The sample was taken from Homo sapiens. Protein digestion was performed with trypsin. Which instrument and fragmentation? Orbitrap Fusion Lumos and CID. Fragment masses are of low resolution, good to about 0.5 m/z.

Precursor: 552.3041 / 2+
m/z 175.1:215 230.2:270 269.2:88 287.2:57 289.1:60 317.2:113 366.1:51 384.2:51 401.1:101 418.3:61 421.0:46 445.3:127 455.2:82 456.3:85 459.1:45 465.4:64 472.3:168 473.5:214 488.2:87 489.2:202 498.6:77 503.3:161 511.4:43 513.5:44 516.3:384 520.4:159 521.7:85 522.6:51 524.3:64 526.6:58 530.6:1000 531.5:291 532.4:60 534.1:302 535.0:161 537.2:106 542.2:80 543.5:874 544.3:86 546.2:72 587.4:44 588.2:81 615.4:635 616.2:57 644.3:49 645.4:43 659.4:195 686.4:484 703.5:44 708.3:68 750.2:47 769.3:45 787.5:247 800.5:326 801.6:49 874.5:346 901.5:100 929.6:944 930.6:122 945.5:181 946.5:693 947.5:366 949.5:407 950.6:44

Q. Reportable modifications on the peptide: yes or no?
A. Yes, specifically a TMT 6/10/11-plex tag on the N-terminus.

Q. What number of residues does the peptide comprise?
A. Residue count: 8.

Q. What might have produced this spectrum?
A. [+229.1629]-SQAVANER
Conf.: high

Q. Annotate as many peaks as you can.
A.
175.1: y1
287.2: y2-NH3
317.2: b1
418.3: y3
445.3: b2
472.3: y4-NH3
488.2: a3
489.2: y4
516.3: b3
543.5: p-H2O++
587.4: a4
588.2: y5
615.4: b4
616.2: b4 iso1
659.4: y6
686.4: b5
787.5: y7
800.5: b6
801.6: b6 iso1
901.5: a7
929.6: b7
930.6: b7 iso1

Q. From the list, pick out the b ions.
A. b1, b2, b3, b4, b5, b6 and b7.

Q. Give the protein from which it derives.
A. Polypeptide N-acetylgalactosaminyltransferase 5 (GALNT5, Q7Z7M9), residues 231 to 238.